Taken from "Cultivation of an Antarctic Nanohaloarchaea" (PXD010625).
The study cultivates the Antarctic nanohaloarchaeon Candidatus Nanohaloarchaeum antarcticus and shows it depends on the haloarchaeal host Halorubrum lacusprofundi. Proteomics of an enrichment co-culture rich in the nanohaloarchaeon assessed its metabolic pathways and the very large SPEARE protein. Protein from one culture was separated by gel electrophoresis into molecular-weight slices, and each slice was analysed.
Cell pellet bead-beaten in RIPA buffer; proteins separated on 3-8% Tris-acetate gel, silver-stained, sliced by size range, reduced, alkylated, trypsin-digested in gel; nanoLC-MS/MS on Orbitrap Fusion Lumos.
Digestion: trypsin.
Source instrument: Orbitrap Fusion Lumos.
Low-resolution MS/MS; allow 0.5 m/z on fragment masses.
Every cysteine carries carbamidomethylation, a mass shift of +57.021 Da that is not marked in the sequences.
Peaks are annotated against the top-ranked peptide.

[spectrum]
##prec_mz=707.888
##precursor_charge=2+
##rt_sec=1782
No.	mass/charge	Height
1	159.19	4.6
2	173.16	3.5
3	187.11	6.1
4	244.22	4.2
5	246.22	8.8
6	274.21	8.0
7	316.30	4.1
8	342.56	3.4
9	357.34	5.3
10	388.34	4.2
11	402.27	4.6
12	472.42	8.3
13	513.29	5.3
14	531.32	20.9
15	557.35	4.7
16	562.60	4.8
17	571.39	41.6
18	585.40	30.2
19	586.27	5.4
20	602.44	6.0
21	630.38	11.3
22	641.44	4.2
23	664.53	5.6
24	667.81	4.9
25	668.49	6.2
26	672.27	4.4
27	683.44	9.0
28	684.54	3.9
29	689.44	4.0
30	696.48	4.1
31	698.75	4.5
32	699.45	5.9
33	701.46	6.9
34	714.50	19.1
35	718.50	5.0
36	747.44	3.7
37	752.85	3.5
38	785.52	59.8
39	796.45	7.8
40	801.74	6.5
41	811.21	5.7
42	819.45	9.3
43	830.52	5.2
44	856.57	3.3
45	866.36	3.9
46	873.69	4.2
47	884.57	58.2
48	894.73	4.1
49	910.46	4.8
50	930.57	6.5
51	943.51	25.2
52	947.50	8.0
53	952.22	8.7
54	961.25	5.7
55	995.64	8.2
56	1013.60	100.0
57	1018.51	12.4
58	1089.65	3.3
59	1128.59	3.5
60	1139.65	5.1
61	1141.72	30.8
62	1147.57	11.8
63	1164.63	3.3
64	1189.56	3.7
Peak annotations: {"y5": 585.40, "y6 +E": 714.50, "y7 +A": 785.52, "y8 +V": 884.57, "y9 +E": 1013.60, "y10 +K": 1141.72, "y10²⁺": 571.39, "y11²⁺ +W": 664.53, "b2 +SW": 274.21, "b3 +K": 402.27, "b4 +E": 531.32, "b5 +V": 630.38, "b6 +A": 701.46, "b7 +E": 830.52, "b10 +PVL": 1139.65, "y6-H2O": 696.48, "y9-H2O": 995.64, "b4-H2O": 513.29, "b6-H2O": 683.44, "b8-NH3": 910.46, "a2": 246.22, "a5": 602.44, "Imm-W": 159.19, "y5 13C": 586.27}
Plausible peptides:
1. SWKEVAEPVLTR | 99%
Modified residues: none | Elemental formula: C64H103N17O19